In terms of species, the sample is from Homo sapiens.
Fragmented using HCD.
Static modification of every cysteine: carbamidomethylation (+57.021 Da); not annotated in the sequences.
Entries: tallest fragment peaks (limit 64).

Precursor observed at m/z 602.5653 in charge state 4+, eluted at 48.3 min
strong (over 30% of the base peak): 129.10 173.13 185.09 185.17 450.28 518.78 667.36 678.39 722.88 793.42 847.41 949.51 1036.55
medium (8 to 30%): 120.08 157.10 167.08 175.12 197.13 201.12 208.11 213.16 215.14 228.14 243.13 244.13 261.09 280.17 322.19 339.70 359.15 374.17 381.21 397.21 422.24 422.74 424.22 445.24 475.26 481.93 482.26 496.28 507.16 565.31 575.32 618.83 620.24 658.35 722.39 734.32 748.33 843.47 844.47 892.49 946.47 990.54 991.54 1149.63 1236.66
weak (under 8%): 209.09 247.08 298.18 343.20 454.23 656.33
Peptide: VKDMMELVQPSISGVDLDKFR, probability 99%
Modifications: none
Calculated monoisotopic mass: 2406.2287 Da
Precursor error: +1.4 ppm
Matched intensity: 84%
Bond coverage: 16 of 20
Organism: Homo sapiens
Order not shown by the fragments: V1-D3, M4-E6
Matched peaks: imm F (120.08), int. GV-CO (129.10), int. GV (157.10), int. PS-H2O (167.08), int. SI-CO (173.13), y1 (175.12), int. PS (185.09), int. LV-CO (185.17), int. SI (201.12), int. LV (213.16), int. EL-CO (215.14), int. VQ (228.14), int. EL (243.13), int. KD (244.13), int. DM (247.08), int. ME (261.09), int. PSI-H2O (280.17), int. PSI (298.18), y2 (322.19), y5^2+ (339.70), b3 (343.20), b6-NH3^2+ (359.15), int. MEL (374.17), y6^2+ (397.21), y12^3+ (445.24), y3 (450.28), y8^2+ (475.26), int. DMME (507.16), y9^2+ (518.78), y4 (565.31), y10^2+ (575.32), y11^2+ (618.83), y12-H2O^2+ (658.35), y12^2+ (667.36), y5 (678.39), y13-H2O^2+ (722.39), y13-NH3^2+ (722.88), b6 (734.32), y6 (793.42), b7 (847.41), y7 (892.49), b8 (946.47), y8 (949.51), y9 (1036.55), y10 (1149.63), y11 (1236.66)